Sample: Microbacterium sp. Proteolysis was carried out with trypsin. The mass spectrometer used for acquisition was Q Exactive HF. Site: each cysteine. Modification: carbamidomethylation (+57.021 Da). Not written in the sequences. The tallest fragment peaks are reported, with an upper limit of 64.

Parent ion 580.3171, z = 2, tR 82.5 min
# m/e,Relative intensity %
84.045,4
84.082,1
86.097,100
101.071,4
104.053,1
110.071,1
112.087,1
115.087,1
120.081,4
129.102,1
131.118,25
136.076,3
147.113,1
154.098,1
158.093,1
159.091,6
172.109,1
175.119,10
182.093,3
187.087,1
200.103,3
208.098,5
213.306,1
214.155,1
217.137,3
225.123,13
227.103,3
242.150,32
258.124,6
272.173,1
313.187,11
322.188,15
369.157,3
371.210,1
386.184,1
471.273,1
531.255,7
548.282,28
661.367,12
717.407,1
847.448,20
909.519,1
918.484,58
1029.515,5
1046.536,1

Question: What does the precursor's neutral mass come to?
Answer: 1158.620 Da, where the mass equals 2 times (m/z − 1.00728).

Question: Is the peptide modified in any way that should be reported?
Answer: None to report.

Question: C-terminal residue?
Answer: Residue: arginine (R).

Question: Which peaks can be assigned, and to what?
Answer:
y1 +R: 175.119
y2 +F: 322.188
y4 +PE: 548.282
y5 +L: 661.367
y6 +W: 847.448
y7 +A: 918.484
y8 +Q: 1046.536
b2 +IQ: 242.150
b3 +A: 313.187
y1-NH3: 158.093
y4-NH3: 531.255
y8-NH3: 1029.515
b2-NH3: 225.123
a2: 214.155
internal-QA-CO: 172.109
internal-QA: 200.103
internal-PE: 227.103
internal-AW: 258.124
internal-AWL: 371.210
internal-QAW: 386.184
immonium E-H2O: 84.045
immonium L/I: 86.097
immonium Q: 101.071
immonium R-NH3: 112.087
immonium F: 120.081
immonium W: 159.091

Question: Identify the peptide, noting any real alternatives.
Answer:
1) IQAWLPEFR	99%